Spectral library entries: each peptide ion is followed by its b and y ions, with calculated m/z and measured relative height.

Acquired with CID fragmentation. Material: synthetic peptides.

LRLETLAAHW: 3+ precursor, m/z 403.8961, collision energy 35
205.097; 1 <y1>
242.619; 21 <y4^2>
256.663; 3 <b4^2>
270.192; 2 <b2>
299.161; 20 <y5^2>
307.187; 13 <b5^2>
342.156; 7 <y2>
349.685; 56 <y6^2>
363.729; 70 <b6^2>
383.277; 2 <b3>
413.193; 27 <y3>
414.206; 7 <y7^2>
434.766; 1 <b8^2>
470.748; 1 <y8^2>
484.230; 100 <y4>
503.296; 3 <b9^2>
512.319; 9 <b4>
597.314; 7 <y5>
613.367; 20 <b5>
726.451; 8 <b6>

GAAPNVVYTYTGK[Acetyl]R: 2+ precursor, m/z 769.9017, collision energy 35
345.224; 1 <y2>
402.246; 6 <y3>
503.294; 11 <y4>
510.267; 12 <b6>
609.336; 18 <b7>
666.357; 9 <y5>
670.354; 100 <y11^2>
705.872; 18 <y12^2>
873.446; 4 <b9>
930.468; 42 <y7>
1029.536; 35 <y8>
1036.510; 6 <b10>
1128.605; 4 <y9>
1137.557; 4 <b11>
1242.648; 2 <y10>
1339.700; 4 <y11>
1364.684; 4 <b13>

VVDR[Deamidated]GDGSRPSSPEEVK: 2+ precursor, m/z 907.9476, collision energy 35
314.171; 3 <b3>
375.224; 1 <y3>
394.183; 1 <b8^2>
471.256; 3 <b4>
504.266; 2 <y4>
528.278; 2 <b5>
564.276; 2 <b11^2>
586.799; 14 <y11^2>
601.319; 7 <y5>
643.305; 24 <b6>
644.312; 2 <y12^2>
672.823; 27 <y13^2>
688.351; 4 <y6>
751.366; 32 <y14^2>
775.383; 8 <y7>
785.361; 7 <b15^2>
787.358; 3 <b8>
808.879; 3 <y15^2>
834.895; 4 <b16^2>
872.436; 16 <y8>
943.459; 1 <b9>
1028.537; 2 <y9>
1115.569; 5 <y10>
1172.591; 100 <y11>
1214.576; 3 <b12>
1287.618; 5 <y12>
1344.639; 46 <y13>
1440.671; 5 <b14>
1569.714; 8 <b15>
1668.782; 4 <b16>

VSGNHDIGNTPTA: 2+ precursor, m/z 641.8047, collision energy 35
191.103; 1 <y2>
288.155; 45 <y3>
389.203; 16 <y4>
390.685; 3 <b8^2>
495.231; 3 <b5>
498.231; 2 <b10^2>
546.757; 6 <b11^2>
548.755; 6 <y11^2>
560.267; 8 <y6>
592.271; 2 <y12^2>
597.281; 29 <b12^2>
610.258; 9 <b6>
673.352; 4 <y7>
723.342; 21 <b7>
780.363; 4 <b8>
788.378; 1 <y8>
894.406; 30 <b9>
995.454; 100 <b10>
1096.502; 1 <y11>

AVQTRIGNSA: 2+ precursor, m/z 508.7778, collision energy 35
171.113; 10 <b2>
177.087; 6 <y2>
291.130; 6 <y3>
299.171; 11 <b3>
348.151; 9 <y4>
400.219; 8 <b4>
420.738; 4 <b8^2>
423.725; 100 <y8^2>
461.235; 54 <y5>
464.254; 40 <b9^2>
473.259; 5 <y9^2>
556.320; 76 <b5>
617.337; 13 <y6>
669.404; 42 <b6>
718.384; 37 <y7>
726.426; 16 <b7>
840.469; 17 <b8>
846.443; 33 <y8>
927.501; 3 <b9>

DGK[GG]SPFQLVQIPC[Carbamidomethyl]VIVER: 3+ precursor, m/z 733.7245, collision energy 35
258.661; 1 <y4^2>
300.143; 4 <b5^2>
304.162; 4 <y2>
308.195; 1 <y5^2>
373.677; 8 <b6^2>
388.210; 3 <y6^2>
403.230; 9 <y3>
415.194; 11 <b3>
436.737; 43 <y7^2>
437.706; 11 <b7^2>
493.279; 16 <y8^2>
494.248; 9 <b8^2>
502.226; 13 <b4>
516.314; 12 <y4>
543.783; 13 <b9^2>
557.308; 11 <y9^2>
599.278; 22 <b5>
606.842; 15 <y10^2>
607.812; 27 <b10^2>
615.382; 15 <y5>
663.384; 14 <y11^2>
664.354; 37 <b11^2>
712.880; 23 <b12^2>
727.413; 1 <y12^2>
746.347; 7 <b6>
775.413; 14 <y6>
792.896; 20 <b13^2>
800.948; 14 <y13^2>
842.430; 15 <b14^2>
849.474; 16 <y14^2>
872.466; 100 <y7>
874.405; 37 <b7>
892.990; 11 <y15^2>
898.972; 13 <b15^2>
948.506; 14 <b16^2>
985.550; 17 <y8>
987.489; 27 <b8>
1013.027; 5 <b17^2>
1014.059; 11 <y16^2>
1042.570; 6 <y17^2>
1086.558; 9 <b9>
1113.609; 14 <y9>
1212.677; 2 <y10>
1214.616; 7 <b10>
1327.700; 7 <b11>